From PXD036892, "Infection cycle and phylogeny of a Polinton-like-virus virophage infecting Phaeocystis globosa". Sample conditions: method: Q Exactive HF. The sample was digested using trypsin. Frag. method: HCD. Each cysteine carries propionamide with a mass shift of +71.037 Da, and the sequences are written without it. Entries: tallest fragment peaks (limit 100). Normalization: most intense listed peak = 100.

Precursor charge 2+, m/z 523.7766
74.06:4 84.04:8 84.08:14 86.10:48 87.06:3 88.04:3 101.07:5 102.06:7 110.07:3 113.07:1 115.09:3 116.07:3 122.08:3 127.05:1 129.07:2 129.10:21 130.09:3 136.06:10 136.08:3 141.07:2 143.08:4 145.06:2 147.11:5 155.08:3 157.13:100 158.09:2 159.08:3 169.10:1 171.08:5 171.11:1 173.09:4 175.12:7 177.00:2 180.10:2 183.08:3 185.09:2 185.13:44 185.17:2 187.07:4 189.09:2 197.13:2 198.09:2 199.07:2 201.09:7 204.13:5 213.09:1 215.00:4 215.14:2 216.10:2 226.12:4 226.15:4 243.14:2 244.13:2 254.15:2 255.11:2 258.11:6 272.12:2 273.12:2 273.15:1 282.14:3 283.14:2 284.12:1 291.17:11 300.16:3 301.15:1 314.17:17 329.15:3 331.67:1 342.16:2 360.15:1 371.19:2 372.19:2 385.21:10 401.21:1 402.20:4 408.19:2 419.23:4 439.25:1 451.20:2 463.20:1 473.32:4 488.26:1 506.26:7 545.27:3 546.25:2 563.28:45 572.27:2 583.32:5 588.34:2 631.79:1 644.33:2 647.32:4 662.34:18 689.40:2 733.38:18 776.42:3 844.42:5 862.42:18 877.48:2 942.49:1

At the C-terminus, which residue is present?
Lysine (K).

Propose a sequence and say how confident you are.
AIEAVGSQSGK (99%)

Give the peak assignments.
immonium E-H2O (84.04); immonium K-NH3 (84.08); immonium L/I (86.10); immonium Q (101.07); immonium E (102.06); internal GS-H2O (127.05); y1-H2O (129.10); y1-NH3 (130.09); internal GS (145.06); y1 (147.11); a2 (157.13); internal AV (171.11); internal EA-CO (173.09); internal EA-H2O (183.08); b2 (185.13); internal SQ-H2O (198.09); internal EA (201.09); y2 (204.13); internal IE-CO (215.14); internal SQ (216.10); internal VGS-H2O (226.12); internal IE (243.14); internal VGS (244.13); internal GSQ-H2O (255.11); internal GSQ (273.12); y3-H2O (273.15); y6++ (282.14); y3 (291.17); internal EAV (300.16); b3 (314.17); y7++ (331.67); internal GSQS (360.15); internal VGSQ (372.19); b4 (385.21); y4-H2O (401.21); y4-NH3 (402.20); y4 (419.23); y10++ (488.26); y5 (506.26); y6-H2O (545.27); y6-NH3 (546.25); y6 (563.28); y7-H2O (644.33); y7 (662.34); y8 (733.38); y9-H2O (844.42); y9 (862.42)

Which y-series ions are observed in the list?
y1, y2, y3, y4, y5, y6, y7, y8, y9 and y10.

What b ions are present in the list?
b2, b3 and b4.